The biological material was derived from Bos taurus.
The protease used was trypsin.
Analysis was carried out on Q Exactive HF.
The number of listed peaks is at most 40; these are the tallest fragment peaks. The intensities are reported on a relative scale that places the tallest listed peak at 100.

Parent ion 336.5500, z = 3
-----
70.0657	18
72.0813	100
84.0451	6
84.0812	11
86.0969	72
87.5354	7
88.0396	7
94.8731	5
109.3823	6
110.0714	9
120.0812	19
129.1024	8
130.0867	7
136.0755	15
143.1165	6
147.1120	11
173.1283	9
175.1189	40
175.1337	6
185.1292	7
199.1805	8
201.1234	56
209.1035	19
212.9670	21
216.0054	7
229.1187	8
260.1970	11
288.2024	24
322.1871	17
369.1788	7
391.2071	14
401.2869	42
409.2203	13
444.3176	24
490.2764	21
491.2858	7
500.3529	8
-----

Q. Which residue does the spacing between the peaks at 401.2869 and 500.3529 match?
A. Subtraction gives 99.0660, which matches the residue mass of valine (V) (99.0684).

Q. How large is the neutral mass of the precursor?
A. Subtract 1.00728 from the m/z and multiply the result by 3: 1006.628 Da.

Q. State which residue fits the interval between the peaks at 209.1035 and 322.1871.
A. They sit 113.0836 apart, and that matches leucine or isoleucine (L/I) (residue mass 113.0841).

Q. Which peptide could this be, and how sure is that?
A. AHLSVVLLR, 99%

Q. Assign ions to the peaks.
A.
imm V	72.0813
imm L/I	86.0969
int. LS	201.1234
y3	401.2869
y1	175.1189
y2	288.2024
b5-H2O	490.2764
b2	209.1035
b3	322.1871
b4-H2O	391.2071
b4	409.2203
int. LS-CO	173.1283
imm H	110.0714
y4	500.3529